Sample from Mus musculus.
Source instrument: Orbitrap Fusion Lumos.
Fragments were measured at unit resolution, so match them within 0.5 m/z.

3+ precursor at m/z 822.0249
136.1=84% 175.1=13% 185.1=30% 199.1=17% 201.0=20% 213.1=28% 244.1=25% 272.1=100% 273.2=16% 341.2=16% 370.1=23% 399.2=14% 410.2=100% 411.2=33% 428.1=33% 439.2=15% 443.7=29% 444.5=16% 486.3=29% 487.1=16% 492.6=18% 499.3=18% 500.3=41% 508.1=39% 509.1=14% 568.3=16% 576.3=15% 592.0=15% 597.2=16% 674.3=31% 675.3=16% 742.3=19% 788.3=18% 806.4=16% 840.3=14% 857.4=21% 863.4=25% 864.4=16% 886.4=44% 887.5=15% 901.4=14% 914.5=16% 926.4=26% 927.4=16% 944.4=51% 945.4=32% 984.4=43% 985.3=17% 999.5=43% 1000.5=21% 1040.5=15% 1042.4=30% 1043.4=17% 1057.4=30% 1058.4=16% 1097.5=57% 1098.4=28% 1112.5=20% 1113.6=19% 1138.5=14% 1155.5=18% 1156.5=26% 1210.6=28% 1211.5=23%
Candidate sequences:
1) GRLT(ph)PS(ph)PDIIVLSDNEASS(ph)PR	0.98
Modifications: phosphorylation on T4, phosphorylation on S6 and phosphorylation on S19
Backbone bonds with an ion: 11 of 20
Order not shown by the fragments: G1-T4, P5-D8, S13-D14, N15-E16, A17-S18
Fragment ions:
b4-H3PO4	410.2
y2	272.1
b9	1097.5
y9-H3PO4	944.4
b8-H3PO4	886.4
b9-H3PO4	999.5
b8	984.4
b9-H3PO4 2+	500.3
b4	508.1
y4-H3PO4	428.1
b4-H3PO4 iso1	411.2
y9-H3PO4 iso1	945.4
b6-H3PO4	674.3
y9	1042.4
y10-H3PO4	1057.4
b8-H3PO4 2+	443.7
b9 iso1	1098.4
b10	1210.6
y11-H3PO4	1156.5
b10 iso1	1211.5
b9-H3PO4 iso1	1000.5
y8-H3PO4	857.4
b10-H3PO4	1112.5
y7-H3PO4	742.3
b8 2+	492.6
y5-H3PO4	499.3
y10	1155.5
b8 iso1	985.3
y9 iso1	1043.4
y5	597.2
b6-H3PO4 iso1	675.3
y10-H3PO4 iso1	1058.4
y3-H3PO4	341.2
b8-H3PO4 iso1	887.5
y3	439.2
b4 iso1	509.1
y7	840.3
y10-NH3	1138.5
y1	175.1